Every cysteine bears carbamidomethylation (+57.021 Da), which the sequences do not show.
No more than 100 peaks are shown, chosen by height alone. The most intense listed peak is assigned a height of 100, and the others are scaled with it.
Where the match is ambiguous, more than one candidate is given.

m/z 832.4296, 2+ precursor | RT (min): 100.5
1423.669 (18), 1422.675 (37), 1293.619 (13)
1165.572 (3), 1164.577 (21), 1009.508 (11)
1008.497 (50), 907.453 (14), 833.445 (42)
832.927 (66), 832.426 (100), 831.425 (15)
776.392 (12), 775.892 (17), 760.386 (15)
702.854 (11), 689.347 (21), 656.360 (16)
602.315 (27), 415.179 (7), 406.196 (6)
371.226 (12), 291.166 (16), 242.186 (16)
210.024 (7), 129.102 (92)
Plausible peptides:
1. IKEEGVTFASPVDGSK (prob. 99%)
PTMs: none | Elemental formula: C73H118N18O26 | Calculated monoisotopic mass: 1662.8465 Da | Precursor mass error: -1.1 ppm | Matched intensity: 88% | Backbone bonds with an ion: 11 of 15 | Protein: Queuine tRNA-ribosyltransferase (tgt, Q88PL7) | Location: 104-119 | Taxon: Pseudomonas putida | Order taken from the database: G5-V6, P11-V12, G14-K16
Matched peaks: y1-H2O at 129.102, b2 at 242.186, y3 at 291.166, b3 at 371.226, y4 at 406.196, y6 at 602.315, b6 at 656.360, y7 at 689.347, y8 at 760.386, y15(2+) at 775.892, y15(2+) isotope at 776.392, precursor(2+) at 832.426, precursor(2+) isotope at 832.927, y9 at 907.453, y10 at 1008.497, y10 isotope at 1009.508, y12 at 1164.577, y12 isotope at 1165.572, y13 at 1293.619, y14 at 1422.675, y14 isotope at 1423.669

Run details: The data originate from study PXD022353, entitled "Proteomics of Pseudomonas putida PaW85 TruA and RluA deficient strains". Species of origin: Pseudomonas putida KT2440. Protein digestion was performed with trypsin. For these measurements the instrument was LTQ Orbitrap XL.